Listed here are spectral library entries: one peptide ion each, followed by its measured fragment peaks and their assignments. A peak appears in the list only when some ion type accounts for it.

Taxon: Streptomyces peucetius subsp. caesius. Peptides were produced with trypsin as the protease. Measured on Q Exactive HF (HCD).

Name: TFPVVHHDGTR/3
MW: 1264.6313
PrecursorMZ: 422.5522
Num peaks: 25
110.072 43 imm(H)
112.087 6 imm(R-NH3)
120.081 41 imm(F)
158.095 7 y1-NH3+
169.134 33 internal-PV-CO
175.119 19 y1+
197.129 28 internal-PV
209.139 4 internal-VH-CO
221.129 100 a2+
237.134 11 internal-VH
249.124 7 b2+
253.093 7 internal-HD
275.125 4 internal-HH
293.141 15 y5++
296.199 3 internal-PVV
333.188 28 y3+
339.845 11 y9+++
361.671 23 y6++
411.205 12 y7++
433.253 4 internal-PVVH
448.217 14 y4+
460.739 7 y8++
585.275 34 y5+
722.333 20 y6+
821.408 15 y7+
Posterior probability: 0.99

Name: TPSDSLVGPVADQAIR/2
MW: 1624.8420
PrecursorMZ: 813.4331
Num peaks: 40
155.081 3 internal-GP
171.113 11 a2+
175.119 13 y1+
181.097 3 b2-H2O+
185.093 4 internal-PS
199.108 11 b2+
201.124 4 internal-SL
244.093 3 internal-DQ
268.129 3 b3-H2O+
272.087 3 internal-SDS-H2O
282.109 6 internal-PSD-H2O
286.139 6 b3+
290.099 3 internal-SDS
300.119 19 internal-PSD
359.240 3 y3+
383.155 3 b4-H2O+
387.150 9 internal-PSDS
401.166 9 b4+
470.188 6 b5-H2O+
487.298 25 y4+
488.198 9 b5+
500.236 6 internal-PSDSL
573.288 10 a6+
583.273 17 b6-H2O+
599.300 4 internal-PSDSLV
601.284 8 b6+
672.352 3 a7+
673.359 7 y6+
682.343 5 b7-H2O+
700.353 5 b7+
739.359 3 b8-H2O+
804.418 3 parent-H2O++
869.483 32 y8+
909.475 4 y9-NH3+
926.506 100 y9+
1025.575 46 y10+
1138.661 12 y11+
1225.691 11 y12+
1340.713 5 y13+
1427.751 10 y14+
Posterior probability: 0.99